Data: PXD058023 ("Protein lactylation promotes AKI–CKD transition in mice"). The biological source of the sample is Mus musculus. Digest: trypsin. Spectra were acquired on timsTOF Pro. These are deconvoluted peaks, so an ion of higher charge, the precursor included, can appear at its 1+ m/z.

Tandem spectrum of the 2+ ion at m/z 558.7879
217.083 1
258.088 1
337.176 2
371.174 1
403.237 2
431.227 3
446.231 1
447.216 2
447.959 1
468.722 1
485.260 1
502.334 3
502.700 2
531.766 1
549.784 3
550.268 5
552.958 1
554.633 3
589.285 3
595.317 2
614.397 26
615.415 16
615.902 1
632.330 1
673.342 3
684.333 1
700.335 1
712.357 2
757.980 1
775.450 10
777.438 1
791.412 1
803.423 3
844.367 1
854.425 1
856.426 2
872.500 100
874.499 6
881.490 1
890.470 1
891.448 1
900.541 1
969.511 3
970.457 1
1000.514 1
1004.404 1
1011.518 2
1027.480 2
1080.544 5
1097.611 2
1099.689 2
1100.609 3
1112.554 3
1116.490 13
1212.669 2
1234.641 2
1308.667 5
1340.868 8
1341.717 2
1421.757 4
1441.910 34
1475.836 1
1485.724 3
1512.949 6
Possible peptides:
#1 DEPC[Carbamidomethyl]LLK[hydroxyisobutyryl]R: 0.85
PTMs: carbamidomethylation on C4 and hydroxyisobutyrylation on K7
Molecular formula: C47H81N13O16S
Theoretical neutral mass: 1115.5645 Da
Matched intensity: 42%
Cleavages seen: 4 of 7
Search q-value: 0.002
Protein's organism: Mus musculus
Residues whose order the peaks leave open: D1-E2, L6-R8
Matched peaks: [(872.50, "y6"), (615.42, "y4"), (775.45, "y5"), (550.27, "precursor-NH3^2+"), (502.33, "y3"), (549.78, "precursor-H2O^2+"), (371.17, "internal PC[Carbamidomethyl]L"), (217.08, "a2"), (258.09, "internal PC[Carbamidomethyl]")]